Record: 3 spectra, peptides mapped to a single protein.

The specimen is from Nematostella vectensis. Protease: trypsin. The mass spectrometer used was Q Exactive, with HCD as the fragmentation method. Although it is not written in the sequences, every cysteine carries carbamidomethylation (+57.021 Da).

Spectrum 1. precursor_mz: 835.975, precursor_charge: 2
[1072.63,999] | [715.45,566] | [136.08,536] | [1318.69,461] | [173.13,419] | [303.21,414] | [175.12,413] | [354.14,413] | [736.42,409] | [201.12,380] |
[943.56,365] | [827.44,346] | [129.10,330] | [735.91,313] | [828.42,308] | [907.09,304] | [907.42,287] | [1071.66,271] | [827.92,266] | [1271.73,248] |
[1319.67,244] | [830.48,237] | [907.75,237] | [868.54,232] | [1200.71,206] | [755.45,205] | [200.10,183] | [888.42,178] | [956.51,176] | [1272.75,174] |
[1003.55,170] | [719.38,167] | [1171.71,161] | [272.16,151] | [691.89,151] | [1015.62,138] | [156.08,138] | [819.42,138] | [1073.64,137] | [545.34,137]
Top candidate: TVAQAEKLDGLLEKR
P(correct): 0.99
Peak annotations:
[1072.63,999] unknown | [715.45,566] y6 | [136.08,536] unknown | [1318.69,461] unknown | [173.13,419] a2 | [303.21,414] y2 | [175.12,413] y1 | [354.14,413] unknown | [736.42,409] y13++ 13C | [201.12,380] b2 |
[943.56,365] y8 | [827.44,346] unknown | [129.10,330] unknown | [735.91,313] y13++ | [828.42,308] unknown | [907.09,304] unknown | [907.42,287] unknown | [1071.66,271] y9 | [827.92,266] unknown | [1271.73,248] y11 |
[1319.67,244] unknown | [830.48,237] y7 | [907.75,237] unknown | [868.54,232] unknown | [1200.71,206] y10 | [755.45,205] unknown | [200.10,183] unknown | [888.42,178] unknown | [956.51,176] b9 | [1272.75,174] unknown |
[1003.55,170] unknown | [719.38,167] unknown | [1171.71,161] unknown | [272.16,151] b3 | [691.89,151] y12-NH3++ | [1015.62,138] unknown | [156.08,138] unknown | [819.42,138] unknown | [1073.64,137] unknown | [545.34,137] y4

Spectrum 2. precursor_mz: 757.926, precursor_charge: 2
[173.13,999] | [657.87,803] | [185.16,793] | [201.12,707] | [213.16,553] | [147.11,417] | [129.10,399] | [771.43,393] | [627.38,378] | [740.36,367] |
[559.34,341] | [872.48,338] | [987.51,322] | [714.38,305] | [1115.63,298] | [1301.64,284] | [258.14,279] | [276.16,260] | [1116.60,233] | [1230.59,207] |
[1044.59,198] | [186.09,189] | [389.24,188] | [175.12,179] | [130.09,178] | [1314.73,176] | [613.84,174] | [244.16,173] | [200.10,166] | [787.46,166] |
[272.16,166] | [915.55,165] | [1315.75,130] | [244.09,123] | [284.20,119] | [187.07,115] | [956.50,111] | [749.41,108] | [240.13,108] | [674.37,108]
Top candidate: TVAQAEKLDGLLEK
P(correct): 0.99
Peak annotations:
[173.13,999] a2 | [657.87,803] y12++ | [185.16,793] unknown | [201.12,707] b2 | [213.16,553] unknown | [147.11,417] y1 | [129.10,399] y1-H2O | [771.43,393] unknown | [627.38,378] unknown | [740.36,367] unknown |
[559.34,341] y5 | [872.48,338] unknown | [987.51,322] unknown | [714.38,305] unknown | [1115.63,298] y10 | [1301.64,284] unknown | [258.14,279] y2-H2O | [276.16,260] y2 | [1116.60,233] unknown | [1230.59,207] unknown |
[1044.59,198] y9 | [186.09,189] unknown | [389.24,188] y3 | [175.12,179] unknown | [130.09,178] y1-NH3 | [1314.73,176] y12 | [613.84,174] y11-NH3++ | [244.16,173] a3 | [200.10,166] internal AQ | [787.46,166] y7 |
[272.16,166] b3 | [915.55,165] y8 | [1315.75,130] unknown | [244.09,123] unknown | [284.20,119] internal GLL | [187.07,115] unknown | [956.50,111] b9 | [749.41,108] precursor-NH3++ | [240.13,108] unknown | [674.37,108] y6

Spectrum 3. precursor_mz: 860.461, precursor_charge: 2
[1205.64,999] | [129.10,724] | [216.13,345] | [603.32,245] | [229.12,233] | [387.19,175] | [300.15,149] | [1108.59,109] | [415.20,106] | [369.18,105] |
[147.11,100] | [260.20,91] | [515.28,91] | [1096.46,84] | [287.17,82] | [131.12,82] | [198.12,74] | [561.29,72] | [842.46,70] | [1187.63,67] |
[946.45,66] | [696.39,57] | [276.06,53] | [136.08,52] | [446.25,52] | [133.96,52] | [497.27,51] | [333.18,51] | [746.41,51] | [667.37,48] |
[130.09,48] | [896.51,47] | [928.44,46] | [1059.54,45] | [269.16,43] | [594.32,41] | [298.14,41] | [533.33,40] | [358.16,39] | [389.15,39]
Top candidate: IDASKPPDTVYSSVLK
P(correct): 0.99
Peak annotations:
[1205.64,999] y11 | [129.10,724] y1-H2O | [216.13,345] internal SK | [603.32,245] y11++ | [229.12,233] b2 | [387.19,175] b4 | [300.15,149] b3 | [1108.59,109] y10 | [415.20,106] unknown | [369.18,105] b4-H2O |
[147.11,100] y1 | [260.20,91] y2 | [515.28,91] b5 | [1096.46,84] unknown | [287.17,82] internal ASK | [131.12,82] unknown | [198.12,74] internal SK-H2O | [561.29,72] unknown | [842.46,70] unknown | [1187.63,67] y11-H2O |
[946.45,66] unknown | [696.39,57] y6 | [276.06,53] unknown | [136.08,52] immonium Y | [446.25,52] unknown | [133.96,52] unknown | [497.27,51] b5-H2O | [333.18,51] unknown | [746.41,51] y14++ | [667.37,48] y12++ |
[130.09,48] y1-NH3 | [896.51,47] y8 | [928.44,46] unknown | [1059.54,45] unknown | [269.16,43] internal ASK-H2O | [594.32,41] unknown | [298.14,41] unknown | [533.33,40] y5 | [358.16,39] unknown | [389.15,39] unknown

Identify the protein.
Adenylate kinase (NEMVEDRAFT_v1g140375, A7T0G9).

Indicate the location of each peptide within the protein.
TVAQAEKLDGLLEK (102-115), TVAQAEKLDGLLEKR (102-116), IDASKPPDTVYSSVLK (208-223).

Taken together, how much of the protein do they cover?
Coverage by residue: 31 of 236 (13%).